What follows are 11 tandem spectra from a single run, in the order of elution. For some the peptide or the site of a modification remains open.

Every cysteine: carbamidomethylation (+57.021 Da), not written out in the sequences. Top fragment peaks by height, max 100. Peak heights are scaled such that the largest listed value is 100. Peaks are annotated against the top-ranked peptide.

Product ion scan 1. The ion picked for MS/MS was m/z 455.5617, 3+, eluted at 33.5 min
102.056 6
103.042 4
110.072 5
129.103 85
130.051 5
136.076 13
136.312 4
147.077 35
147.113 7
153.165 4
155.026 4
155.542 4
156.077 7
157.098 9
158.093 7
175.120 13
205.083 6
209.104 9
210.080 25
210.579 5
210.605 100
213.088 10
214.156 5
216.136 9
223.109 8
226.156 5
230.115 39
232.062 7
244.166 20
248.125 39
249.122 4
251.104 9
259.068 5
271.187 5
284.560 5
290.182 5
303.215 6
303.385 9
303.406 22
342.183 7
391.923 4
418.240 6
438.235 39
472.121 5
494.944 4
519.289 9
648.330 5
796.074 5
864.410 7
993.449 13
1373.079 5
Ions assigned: immonium E 102.06, a2 129.10, y1 147.11, b2 157.10, a3 216.14, y2 303.22, y3 418.24, y4 519.29, y5 648.33, y7 864.41, y8 993.45
Rank 1: GVSKETDETDRK
Probability: 0.98
Other contenders: none in contention

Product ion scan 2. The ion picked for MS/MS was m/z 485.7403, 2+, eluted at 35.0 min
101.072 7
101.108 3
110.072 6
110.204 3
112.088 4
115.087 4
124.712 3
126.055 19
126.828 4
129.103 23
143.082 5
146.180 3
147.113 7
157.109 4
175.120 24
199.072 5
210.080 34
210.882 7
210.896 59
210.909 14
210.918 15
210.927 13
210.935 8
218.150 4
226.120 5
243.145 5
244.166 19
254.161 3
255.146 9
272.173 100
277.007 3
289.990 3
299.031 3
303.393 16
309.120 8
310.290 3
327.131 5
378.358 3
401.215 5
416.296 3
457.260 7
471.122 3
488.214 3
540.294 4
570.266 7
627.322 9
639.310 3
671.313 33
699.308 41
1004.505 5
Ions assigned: immonium Q 101.07, immonium R-NH3 112.09, y1-H2O 157.11, y1 175.12, b2 199.07, y2-H2O 254.16, y2-NH3 255.15, y2 272.17, b3-H2O 309.12, b3 327.13, y3 401.22, y4-NH3 540.29, b5 570.27, y5-NH3 627.32, a6 671.31, b6 699.31
Rank 1: [Gln->pyro-Glu]-QSQSREPR
Probability: 0.85
Other contenders: none in contention

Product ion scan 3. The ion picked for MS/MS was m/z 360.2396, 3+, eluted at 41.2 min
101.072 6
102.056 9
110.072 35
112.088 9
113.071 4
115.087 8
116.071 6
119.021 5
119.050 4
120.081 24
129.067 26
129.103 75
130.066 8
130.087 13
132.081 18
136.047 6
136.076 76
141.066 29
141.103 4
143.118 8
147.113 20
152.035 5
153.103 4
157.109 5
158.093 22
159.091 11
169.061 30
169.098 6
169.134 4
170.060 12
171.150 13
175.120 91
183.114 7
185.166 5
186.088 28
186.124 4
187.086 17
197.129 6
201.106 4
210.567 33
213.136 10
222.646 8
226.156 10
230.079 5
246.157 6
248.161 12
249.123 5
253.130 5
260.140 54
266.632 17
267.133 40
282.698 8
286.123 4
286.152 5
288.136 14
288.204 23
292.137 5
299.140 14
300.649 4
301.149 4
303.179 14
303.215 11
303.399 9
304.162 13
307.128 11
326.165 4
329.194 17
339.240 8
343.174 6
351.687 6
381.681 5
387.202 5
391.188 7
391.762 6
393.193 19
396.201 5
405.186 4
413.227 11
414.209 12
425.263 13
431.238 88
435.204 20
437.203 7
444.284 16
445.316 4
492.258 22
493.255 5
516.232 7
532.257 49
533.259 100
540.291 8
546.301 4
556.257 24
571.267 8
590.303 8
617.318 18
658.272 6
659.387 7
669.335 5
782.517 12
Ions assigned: y2-NH3++ 116.07, y1-H2O 129.10, y1-NH3 130.09, a2 141.10, y1 147.11, b2 169.10, y4++ 222.65, y2 248.16, y7++ 391.76, y4 444.28, y7 782.52
Rank 1: APKPLKPVTK
Probability: 0.70
Other contenders: none in contention

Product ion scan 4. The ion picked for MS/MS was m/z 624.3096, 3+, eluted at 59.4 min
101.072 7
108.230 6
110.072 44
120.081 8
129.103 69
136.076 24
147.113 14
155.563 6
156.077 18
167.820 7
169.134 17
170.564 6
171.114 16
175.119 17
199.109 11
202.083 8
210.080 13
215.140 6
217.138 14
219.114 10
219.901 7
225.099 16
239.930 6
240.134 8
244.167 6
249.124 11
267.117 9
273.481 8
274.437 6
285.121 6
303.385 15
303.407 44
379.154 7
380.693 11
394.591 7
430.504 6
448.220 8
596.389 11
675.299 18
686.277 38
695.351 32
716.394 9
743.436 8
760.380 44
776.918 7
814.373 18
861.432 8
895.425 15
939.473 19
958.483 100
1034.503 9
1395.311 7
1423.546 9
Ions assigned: immonium Q 101.07, immonium H 110.07, y1 175.12, b2 225.10, y6++ 380.69, b9-H2O++ 448.22, b7 686.28, y6 760.38, b8 814.37, y7 861.43, b9-H2O 895.43, y8 958.48
Rank 1: HSSTSGEKVPTPCQSLR
Probability: 0.90
Other contenders: none in contention

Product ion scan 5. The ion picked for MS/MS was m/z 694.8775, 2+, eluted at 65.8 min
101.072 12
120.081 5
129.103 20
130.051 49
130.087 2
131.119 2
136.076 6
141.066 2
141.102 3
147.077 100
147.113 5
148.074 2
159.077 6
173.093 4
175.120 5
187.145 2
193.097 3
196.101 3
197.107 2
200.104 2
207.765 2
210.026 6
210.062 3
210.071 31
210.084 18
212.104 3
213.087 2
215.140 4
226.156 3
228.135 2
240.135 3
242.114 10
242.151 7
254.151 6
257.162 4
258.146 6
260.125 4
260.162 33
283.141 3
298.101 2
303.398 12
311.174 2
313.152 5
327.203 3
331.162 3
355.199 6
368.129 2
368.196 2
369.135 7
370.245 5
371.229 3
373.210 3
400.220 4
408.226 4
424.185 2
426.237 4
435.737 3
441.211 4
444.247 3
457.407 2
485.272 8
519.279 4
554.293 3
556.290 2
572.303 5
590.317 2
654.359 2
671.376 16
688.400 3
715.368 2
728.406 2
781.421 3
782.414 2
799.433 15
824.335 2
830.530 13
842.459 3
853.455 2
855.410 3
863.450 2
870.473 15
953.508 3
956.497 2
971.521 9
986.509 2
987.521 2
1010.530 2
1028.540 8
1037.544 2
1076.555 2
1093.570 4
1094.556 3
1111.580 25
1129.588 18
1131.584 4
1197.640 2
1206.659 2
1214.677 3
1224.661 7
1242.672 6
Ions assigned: none
Rank 1: unknown

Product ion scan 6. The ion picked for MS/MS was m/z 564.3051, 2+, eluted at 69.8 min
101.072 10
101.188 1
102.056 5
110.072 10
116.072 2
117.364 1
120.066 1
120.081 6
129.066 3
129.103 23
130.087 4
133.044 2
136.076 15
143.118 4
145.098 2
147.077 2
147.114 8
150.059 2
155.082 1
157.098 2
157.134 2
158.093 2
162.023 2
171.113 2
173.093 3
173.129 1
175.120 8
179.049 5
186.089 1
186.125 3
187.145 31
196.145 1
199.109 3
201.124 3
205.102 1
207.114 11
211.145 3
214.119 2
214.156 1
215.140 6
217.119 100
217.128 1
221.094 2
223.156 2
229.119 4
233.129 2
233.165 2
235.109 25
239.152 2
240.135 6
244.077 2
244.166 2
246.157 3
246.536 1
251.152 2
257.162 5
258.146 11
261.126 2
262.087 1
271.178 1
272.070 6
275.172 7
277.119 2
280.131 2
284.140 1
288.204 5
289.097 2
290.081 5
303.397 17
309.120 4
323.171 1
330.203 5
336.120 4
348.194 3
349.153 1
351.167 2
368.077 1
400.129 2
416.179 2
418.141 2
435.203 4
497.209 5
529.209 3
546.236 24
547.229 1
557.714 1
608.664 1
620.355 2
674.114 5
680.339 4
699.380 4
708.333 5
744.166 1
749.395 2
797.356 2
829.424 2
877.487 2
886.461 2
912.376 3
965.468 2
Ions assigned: none
Rank 1: unidentified

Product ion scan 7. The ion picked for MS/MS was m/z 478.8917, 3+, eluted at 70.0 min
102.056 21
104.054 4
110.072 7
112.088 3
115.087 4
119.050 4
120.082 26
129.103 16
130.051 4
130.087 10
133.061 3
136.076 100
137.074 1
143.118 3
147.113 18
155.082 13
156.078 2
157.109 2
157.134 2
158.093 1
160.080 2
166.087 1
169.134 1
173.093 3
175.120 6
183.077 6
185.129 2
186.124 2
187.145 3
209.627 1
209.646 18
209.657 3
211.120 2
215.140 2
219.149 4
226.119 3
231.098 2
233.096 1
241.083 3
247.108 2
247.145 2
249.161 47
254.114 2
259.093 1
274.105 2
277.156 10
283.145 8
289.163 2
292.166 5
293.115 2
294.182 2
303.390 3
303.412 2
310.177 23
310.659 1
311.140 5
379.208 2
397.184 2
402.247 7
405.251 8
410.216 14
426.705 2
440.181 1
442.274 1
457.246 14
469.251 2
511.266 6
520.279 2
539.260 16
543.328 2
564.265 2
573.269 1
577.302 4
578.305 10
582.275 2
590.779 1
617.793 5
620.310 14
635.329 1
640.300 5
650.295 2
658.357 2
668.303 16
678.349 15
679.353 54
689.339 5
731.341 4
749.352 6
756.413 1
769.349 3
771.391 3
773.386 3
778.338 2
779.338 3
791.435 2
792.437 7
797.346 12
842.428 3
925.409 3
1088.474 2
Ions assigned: none
Rank 1: unidentified

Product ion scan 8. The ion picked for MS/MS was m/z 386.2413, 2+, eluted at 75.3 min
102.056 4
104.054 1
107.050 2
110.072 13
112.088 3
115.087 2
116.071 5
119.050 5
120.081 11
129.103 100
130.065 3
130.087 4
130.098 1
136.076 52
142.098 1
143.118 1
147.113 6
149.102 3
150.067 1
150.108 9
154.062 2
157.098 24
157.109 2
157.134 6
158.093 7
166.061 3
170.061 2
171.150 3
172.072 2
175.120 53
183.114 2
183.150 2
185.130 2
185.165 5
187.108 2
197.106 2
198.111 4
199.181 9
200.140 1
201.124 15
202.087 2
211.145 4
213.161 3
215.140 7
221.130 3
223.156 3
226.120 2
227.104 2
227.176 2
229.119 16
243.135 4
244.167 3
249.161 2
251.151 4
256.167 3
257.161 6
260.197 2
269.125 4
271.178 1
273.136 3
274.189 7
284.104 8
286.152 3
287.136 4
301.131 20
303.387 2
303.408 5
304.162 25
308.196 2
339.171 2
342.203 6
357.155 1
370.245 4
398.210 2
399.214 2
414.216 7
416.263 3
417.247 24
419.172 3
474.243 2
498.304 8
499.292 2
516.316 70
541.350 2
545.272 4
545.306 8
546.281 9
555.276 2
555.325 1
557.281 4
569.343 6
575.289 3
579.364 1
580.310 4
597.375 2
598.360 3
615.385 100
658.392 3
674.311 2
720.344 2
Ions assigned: immonium E 102.06, immonium R-NH3 112.09, a2 129.10, b2 157.10, y1-H2O 157.11, y1-NH3 158.09, y1 175.12, int VL-CO 185.17, int VL 213.16, int LE-CO 215.14, int LE 243.14, b3 256.17, y2-H2O 286.15, y2-NH3 287.14, y2 304.16, y5++ 308.20, int VLE 342.20, y3 417.25, y4-H2O 498.30, y4-NH3 499.29, y4 516.32, y5-H2O 597.38, y5-NH3 598.36, y5 615.39
Rank 1: VGVVLER
Probability: 0.80
Other contenders: none in contention

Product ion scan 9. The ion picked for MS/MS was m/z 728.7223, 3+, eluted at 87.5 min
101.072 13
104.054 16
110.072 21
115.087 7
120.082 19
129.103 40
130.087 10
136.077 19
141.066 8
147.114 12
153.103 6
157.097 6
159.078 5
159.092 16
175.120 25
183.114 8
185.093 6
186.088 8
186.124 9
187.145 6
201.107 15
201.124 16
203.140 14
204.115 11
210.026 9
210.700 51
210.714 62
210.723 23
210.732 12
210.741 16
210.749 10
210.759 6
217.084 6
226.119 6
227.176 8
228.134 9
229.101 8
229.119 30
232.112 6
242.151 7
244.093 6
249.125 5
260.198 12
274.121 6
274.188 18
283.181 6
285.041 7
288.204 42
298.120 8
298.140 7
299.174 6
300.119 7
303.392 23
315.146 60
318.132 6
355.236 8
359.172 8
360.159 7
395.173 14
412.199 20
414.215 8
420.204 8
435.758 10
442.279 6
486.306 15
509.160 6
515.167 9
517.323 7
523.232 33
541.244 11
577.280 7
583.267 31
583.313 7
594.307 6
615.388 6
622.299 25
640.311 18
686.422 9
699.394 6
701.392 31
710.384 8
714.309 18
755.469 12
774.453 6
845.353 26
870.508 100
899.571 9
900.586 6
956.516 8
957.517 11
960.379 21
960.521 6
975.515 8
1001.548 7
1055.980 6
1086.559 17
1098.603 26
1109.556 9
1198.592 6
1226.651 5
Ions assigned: immonium M 104.05, y1 175.12, b2 186.09, b5-H2O++ 249.13, y2 288.20, y8++ 435.76, y5 615.39, y8 870.51, y9 1001.55, b11 1086.56, y10 1098.60, y12 1226.65
Rank 1: ANKSNKSEVGAPMPGTVIDIR
Probability: 0.90
Other contenders: none in contention

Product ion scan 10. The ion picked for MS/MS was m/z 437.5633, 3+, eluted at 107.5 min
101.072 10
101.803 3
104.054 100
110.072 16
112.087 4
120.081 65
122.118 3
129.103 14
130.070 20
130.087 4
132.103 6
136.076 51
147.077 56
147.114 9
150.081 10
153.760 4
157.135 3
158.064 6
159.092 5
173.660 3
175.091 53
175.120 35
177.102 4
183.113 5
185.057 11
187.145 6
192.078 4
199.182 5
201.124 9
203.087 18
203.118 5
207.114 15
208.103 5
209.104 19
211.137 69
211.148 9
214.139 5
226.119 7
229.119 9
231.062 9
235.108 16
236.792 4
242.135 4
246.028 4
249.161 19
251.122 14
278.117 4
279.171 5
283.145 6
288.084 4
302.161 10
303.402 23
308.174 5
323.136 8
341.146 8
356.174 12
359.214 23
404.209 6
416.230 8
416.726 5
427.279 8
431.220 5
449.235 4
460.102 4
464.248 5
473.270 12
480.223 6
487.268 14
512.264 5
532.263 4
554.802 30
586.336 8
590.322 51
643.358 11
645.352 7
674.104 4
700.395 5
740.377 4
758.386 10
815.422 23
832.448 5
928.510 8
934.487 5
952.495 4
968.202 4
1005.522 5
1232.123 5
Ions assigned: immonium M 104.05, immonium R-NH3 112.09, immonium Y 136.08, a2 175.09, y1 175.12, b2 203.09, y5++ 359.21, y6++ 416.73, y3-NH3 427.28, y7++ 473.27, y8++ 554.80, y9++ 590.32, y5-NH3 700.40, y6-NH3 815.42, y6 832.45, y7-NH3 928.51
Rank 1: MAYLDCILRR
Probability: 0.98
Other contenders: none in contention

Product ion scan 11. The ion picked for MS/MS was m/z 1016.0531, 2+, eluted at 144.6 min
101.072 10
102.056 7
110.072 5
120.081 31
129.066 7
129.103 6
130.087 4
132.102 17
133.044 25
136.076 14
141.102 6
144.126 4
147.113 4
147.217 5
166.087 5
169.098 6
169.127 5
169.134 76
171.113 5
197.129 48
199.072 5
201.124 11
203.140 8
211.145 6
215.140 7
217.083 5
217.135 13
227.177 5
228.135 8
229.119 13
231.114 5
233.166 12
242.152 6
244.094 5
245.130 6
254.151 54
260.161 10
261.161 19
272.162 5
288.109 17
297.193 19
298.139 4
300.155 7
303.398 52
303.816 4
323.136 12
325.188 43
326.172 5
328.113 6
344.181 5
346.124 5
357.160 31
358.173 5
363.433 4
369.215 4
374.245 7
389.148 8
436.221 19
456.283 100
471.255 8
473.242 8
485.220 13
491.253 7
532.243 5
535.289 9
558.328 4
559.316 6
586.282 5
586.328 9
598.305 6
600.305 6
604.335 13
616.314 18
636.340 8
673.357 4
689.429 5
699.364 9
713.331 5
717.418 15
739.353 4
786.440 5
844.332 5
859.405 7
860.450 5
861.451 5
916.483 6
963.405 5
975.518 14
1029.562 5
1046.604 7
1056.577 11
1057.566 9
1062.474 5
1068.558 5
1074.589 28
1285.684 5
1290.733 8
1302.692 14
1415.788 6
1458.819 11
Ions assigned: none
Rank 1: none found

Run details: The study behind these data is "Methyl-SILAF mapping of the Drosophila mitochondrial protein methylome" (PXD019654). The sample comes from Drosophila melanogaster. Peptides were generated by digestion with trypsin. Spectra were acquired by HCD fragmentation.